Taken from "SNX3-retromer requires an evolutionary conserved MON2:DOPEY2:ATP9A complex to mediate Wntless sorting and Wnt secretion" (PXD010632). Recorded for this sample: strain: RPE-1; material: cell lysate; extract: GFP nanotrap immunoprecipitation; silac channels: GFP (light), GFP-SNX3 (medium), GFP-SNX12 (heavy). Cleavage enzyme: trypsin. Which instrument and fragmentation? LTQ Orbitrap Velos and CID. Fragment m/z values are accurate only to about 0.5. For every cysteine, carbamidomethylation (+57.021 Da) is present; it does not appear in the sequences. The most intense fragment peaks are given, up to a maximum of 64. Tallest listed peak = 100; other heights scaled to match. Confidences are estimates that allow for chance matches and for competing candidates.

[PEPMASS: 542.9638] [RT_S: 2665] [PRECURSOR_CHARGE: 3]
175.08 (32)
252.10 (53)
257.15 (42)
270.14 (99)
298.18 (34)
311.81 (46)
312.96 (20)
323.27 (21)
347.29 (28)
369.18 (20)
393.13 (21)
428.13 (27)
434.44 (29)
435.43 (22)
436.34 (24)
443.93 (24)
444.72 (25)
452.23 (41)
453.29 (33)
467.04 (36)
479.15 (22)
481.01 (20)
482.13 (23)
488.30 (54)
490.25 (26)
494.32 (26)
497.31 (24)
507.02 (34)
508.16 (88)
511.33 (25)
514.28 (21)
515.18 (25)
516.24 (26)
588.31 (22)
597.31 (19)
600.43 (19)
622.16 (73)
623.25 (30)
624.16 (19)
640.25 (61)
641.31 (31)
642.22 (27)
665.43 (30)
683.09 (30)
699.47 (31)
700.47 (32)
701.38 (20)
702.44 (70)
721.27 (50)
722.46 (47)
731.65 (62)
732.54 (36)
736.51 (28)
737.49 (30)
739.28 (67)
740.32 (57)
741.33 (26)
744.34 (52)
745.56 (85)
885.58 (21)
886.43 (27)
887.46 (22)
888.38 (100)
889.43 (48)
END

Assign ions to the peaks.
y4 452.23; y5 588.31; y6 702.44; y7 888.38; y7^2 444.72; y8^2 494.32; y11^2 665.43; y12^2 745.56; b2 298.18; b5 640.25; b6 739.28; b3-18 393.13; a2 or b4^2 270.14; b5 iso1 641.31; y7 iso1 889.43

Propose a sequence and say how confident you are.
1. HCLQTVWNK(+8.01)PTVK(+8.01)	0.99

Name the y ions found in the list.
y4, y5, y6, y7, y8, y11 and y12.

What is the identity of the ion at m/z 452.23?
At m/z 452.23 the ion is y4, which denotes the last 4 residues (PTVK), charge 1+.

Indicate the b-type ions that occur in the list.
b2, b5 and b6.